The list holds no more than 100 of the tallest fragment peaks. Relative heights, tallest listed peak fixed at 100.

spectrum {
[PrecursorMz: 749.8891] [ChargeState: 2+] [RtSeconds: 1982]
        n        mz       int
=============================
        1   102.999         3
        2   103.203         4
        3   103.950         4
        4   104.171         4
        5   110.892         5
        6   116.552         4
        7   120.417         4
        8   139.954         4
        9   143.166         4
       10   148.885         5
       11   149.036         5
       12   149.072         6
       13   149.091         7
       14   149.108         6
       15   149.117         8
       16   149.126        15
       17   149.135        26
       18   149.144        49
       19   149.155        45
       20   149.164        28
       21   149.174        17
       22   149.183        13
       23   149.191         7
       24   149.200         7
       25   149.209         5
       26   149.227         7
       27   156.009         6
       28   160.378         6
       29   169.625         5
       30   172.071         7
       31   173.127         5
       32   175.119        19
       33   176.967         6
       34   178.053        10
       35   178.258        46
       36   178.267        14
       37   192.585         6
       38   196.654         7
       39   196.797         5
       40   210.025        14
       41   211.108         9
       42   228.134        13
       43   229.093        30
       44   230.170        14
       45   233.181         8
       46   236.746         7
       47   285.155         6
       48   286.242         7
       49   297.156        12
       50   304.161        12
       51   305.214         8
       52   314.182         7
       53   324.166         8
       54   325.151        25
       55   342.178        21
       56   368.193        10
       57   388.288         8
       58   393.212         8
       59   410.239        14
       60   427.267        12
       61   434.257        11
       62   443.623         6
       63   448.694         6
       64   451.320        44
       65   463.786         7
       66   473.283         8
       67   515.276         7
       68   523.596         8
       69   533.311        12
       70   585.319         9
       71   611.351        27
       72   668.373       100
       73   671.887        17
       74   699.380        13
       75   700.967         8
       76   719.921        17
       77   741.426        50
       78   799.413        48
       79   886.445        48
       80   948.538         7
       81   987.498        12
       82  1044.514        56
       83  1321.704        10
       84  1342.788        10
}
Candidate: LNGGLGTSMGC[Carbamidomethyl]K[TMTpro]
Chance of being right: 99%
Alternatives: n/a
Modifications: carbamidomethylation on C11 and a TMTpro tag on K12 | Elemental formula: C55[13C]7H108N16[15N]2O20S2 | Calculated monoisotopic mass: 1497.7604 Da | Explained intensity: 38% | Bonds covered: 10 of 11 | Protein match: UTP--glucose-1-phosphate uridylyltransferase (Ugp2, Q91ZJ5) | Location: 113-124 | Taxon: Mus musculus | Precursor neutral mass: 1497.764 Da
Assigned peaks: 451.32 y1, 611.35 y2, 668.37 y3, 799.41 y4, 886.45 y5, 987.50 y6, 1044.51 y7, 228.13 b2, 285.16 b3, 342.18 b4, 211.11 b2-NH3, 324.17 b4-H2O, 325.15 b4-NH3, 314.18 a4, 229.09 int NGG, 305.21 tag ion

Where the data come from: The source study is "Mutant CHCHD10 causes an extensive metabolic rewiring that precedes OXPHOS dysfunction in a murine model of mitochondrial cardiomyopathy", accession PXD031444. Source species: Mus musculus. Conditions of this sample: material: heart. The peptides result from digestion with trypsin. Measured on Orbitrap Fusion Lumos (HCD).